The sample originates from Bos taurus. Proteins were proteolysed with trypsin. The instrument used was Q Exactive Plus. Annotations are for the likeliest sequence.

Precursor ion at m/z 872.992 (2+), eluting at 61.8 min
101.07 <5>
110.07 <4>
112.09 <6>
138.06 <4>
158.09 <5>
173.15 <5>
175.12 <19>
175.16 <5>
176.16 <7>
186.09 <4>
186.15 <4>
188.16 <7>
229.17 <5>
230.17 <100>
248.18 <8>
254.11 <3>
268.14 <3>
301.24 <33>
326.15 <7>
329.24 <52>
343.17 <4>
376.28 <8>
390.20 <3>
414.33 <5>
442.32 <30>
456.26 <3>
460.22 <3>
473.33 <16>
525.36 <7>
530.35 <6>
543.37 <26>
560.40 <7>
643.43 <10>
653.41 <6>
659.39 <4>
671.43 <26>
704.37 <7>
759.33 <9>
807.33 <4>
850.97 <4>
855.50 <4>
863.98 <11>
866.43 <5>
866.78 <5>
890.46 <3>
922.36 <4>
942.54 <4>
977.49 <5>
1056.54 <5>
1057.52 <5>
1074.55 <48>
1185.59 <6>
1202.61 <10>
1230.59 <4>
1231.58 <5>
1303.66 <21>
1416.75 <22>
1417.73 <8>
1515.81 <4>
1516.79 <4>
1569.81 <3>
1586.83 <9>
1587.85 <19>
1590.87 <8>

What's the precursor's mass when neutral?
Taking the proton mass 1.00728 off the m/z and then multiplying by 2 gives 1743.969 Da.

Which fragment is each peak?
175.12  y1 +R
704.37  y7
890.46  y9 +SV
977.49  y10 +S
1074.55  y11 +P
1202.61  y12 +Q
1303.66  y13 +T
1416.75  y14 +L
329.24  b1 +[TMT6plex]-V
442.32  b2 +L
543.37  b3 +T
671.43  b4 +Q
855.50  b6 +PS
942.54  b7 +S
158.09  y1-17
343.17  y3-17
456.26  y4-17
1056.54  y11-18
1057.52  y11-17
1185.59  y12-17
525.36  b3-18
653.41  b4-18
301.24  a1
414.33  a2
643.43  a4
863.98  parent-18^2
186.09  internal GQ
101.07  imm Q
112.09  imm R-17
230.17  cleaved tag

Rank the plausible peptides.
[TMT6plex]-VLTQPSSVSGSLGQR (secure, 99%)